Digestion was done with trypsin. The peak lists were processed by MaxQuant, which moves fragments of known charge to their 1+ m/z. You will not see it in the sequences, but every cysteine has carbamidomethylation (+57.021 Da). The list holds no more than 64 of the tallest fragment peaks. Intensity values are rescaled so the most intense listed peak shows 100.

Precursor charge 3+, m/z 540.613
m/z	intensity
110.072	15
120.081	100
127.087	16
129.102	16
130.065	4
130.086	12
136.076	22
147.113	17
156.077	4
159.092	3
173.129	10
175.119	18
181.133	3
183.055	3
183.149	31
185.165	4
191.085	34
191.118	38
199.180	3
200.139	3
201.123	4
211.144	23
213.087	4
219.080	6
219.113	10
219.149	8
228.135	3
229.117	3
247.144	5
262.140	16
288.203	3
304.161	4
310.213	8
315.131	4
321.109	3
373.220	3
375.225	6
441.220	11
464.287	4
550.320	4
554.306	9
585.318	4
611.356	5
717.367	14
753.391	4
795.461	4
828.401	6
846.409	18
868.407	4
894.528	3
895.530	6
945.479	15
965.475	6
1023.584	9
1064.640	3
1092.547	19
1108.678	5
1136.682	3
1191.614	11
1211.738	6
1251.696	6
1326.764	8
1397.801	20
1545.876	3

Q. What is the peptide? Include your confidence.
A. M(ox)APIVFVEYLHER - strong, 90% / M(ox)APLVFVEYLHER - very weak, 10%
I/L variants: identical fragment masses.

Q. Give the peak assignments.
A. 120.081 (F immonium), 191.085 (a2), 183.149 (int PI-CO), 211.144 (int PI), 136.076 (Y immonium), 1092.547 (y8), 175.119 (y1), 846.409 (y6), 945.479 (y7), 110.072 (H immonium), 717.367 (y5), 1191.614 (y9), 441.220 (y3), 554.306 (y4), 310.213 (int PIV), 219.149 (int VF-CO), 219.080 (b2), 828.401 (y6-H2O), 611.356 (b6-CH4SO), 247.144 (int VF), 201.123 (int VE-CO), 464.287 (b5-CH4SO), 304.161 (y2), 229.117 (int VE)

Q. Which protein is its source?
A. Intermembrane lipid transfer protein VPS13B isoform X1 (LOC118268317, A0A9R0F2I5, Spodoptera frugiperda), residues 492 to 504; it is shared, with other genes numbering 1.

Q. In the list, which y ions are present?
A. y1, y2, y3, y4, y5, y6, y7, y8 and y9.

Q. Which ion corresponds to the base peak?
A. The peak at m/z 120.081 is F immonium: the immonium ion of phenylalanine.